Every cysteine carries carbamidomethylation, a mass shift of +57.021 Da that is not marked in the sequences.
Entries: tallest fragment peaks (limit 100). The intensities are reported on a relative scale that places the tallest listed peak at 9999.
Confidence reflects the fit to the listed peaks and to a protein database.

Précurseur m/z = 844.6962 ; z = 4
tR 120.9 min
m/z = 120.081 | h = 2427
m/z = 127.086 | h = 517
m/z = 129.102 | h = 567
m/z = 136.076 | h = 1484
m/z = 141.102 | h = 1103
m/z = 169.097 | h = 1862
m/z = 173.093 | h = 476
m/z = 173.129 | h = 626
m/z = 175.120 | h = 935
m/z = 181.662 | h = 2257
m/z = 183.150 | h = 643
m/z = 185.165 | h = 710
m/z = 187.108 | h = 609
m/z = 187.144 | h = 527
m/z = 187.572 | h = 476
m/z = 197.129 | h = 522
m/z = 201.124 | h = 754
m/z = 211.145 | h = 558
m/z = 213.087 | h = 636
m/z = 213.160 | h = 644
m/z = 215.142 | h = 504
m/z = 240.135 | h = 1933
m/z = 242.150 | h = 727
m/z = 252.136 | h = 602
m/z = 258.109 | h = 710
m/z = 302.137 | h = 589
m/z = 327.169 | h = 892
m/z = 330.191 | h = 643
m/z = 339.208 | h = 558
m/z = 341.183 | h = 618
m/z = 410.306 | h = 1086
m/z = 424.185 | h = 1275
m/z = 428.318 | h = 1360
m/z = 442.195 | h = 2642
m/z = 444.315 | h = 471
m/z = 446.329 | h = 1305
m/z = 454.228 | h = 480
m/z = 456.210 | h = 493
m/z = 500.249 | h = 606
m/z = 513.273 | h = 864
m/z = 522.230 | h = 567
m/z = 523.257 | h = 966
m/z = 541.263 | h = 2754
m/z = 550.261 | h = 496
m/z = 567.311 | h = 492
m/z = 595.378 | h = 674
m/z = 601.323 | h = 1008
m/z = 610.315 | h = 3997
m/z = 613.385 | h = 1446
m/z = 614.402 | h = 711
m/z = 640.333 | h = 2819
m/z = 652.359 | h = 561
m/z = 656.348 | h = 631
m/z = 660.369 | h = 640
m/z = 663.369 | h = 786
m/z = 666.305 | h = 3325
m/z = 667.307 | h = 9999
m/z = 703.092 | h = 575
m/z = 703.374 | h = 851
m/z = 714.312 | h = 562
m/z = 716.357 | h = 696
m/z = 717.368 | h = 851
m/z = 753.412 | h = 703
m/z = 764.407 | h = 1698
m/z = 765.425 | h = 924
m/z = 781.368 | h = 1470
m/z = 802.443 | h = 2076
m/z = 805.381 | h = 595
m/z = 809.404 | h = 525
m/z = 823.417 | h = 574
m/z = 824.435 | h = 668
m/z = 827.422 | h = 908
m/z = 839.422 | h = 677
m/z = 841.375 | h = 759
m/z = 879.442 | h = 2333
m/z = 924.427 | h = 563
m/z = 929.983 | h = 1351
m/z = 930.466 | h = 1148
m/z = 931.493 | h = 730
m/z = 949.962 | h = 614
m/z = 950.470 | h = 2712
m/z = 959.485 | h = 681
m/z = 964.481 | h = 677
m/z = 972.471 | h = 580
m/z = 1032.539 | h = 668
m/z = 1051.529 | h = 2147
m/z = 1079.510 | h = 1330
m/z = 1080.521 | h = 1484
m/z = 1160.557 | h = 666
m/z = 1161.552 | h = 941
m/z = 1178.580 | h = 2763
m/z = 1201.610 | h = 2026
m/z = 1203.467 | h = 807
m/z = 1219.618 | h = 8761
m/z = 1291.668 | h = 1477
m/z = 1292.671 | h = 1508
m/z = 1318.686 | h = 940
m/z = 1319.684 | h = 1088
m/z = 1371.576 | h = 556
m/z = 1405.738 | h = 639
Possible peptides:
1. VAM(+15.99)LGLTFDDVLLLPAASDVVPATADTSSQLTK 90%
PTMs: oxidation on M3
Elemental formula: C149H247N35O51S
Theoretical neutral mass: 3374.7531 Da
Precursor mass error: +0.8 ppm
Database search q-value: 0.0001
From protein: Inosine-5'-monophosphate dehydrogenase (guaB, P9WKI7)
Observed mass: 3374.756 Da
Annotated peaks: imm. F = 120.08 | y1-18 = 129.10 | PAA internal = 240.14 | SDV internal = 302.14 | PAAS internal = 327.17 | PATA internal = 341.18 | PAASD internal = 442.20 | PATAD internal = 456.21 | PAASDV internal = 541.26 | y12^2 = 610.32 | y6 = 663.37 | y7 = 764.41 | y8 = 879.44 | y19^2 = 929.98 | y9 = 950.47 | b9 = 964.48 | y10 = 1051.53 | b10 = 1079.51 | b10+i = 1080.52 | b11-18 = 1160.56 | b11-18+i = 1161.55 | b11 = 1178.58 | y12-18 = 1201.61 | y12 = 1219.62 | b12 = 1291.67 | b12+i = 1292.67 | y13 = 1318.69 | y13+i = 1319.68

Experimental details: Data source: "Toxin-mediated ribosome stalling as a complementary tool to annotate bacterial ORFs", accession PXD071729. organism=Mycobacterium tuberculosis H37Rv. Cleaved with trypsin. Recorded on Orbitrap Eclipse.